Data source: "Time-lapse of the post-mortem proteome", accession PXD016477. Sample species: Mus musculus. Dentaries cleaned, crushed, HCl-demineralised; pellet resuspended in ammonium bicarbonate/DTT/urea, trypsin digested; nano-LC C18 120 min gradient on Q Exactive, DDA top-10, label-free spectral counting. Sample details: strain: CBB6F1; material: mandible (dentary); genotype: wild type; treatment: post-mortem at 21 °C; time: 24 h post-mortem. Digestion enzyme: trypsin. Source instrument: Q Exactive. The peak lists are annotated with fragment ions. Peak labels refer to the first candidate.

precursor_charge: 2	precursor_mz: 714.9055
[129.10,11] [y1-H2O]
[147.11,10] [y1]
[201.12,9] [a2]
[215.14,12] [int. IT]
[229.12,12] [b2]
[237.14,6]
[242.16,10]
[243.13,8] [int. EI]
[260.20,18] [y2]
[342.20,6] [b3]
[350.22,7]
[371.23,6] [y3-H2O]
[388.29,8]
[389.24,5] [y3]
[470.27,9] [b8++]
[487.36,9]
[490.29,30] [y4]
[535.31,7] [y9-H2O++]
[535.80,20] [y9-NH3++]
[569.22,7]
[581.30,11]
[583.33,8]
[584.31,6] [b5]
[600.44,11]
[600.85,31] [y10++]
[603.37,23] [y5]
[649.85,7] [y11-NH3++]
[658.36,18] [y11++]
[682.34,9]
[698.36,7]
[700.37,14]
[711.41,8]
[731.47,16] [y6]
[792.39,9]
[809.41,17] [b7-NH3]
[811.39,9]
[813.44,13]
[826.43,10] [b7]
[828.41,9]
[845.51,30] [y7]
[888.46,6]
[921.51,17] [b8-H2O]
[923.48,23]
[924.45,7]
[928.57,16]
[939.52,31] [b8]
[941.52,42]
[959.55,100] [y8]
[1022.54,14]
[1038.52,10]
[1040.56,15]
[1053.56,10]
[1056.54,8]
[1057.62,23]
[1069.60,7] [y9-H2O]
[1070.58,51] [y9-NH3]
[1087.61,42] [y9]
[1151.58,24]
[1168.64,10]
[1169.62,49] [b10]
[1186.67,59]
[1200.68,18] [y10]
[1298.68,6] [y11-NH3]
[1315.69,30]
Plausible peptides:
* LDLQNNKITEIK | secure
Chemical formula: C62H109N17O21
Calculated monoisotopic mass: 1427.7984 Da
Cleavages seen: 11 of 11
From protein: Decorin (Dcn, P28654)
Residues: 81-92
Precursor neutral mass: 1427.796 Da
Cleavage: one end was not made by the enzyme
Stretches of unproven order: none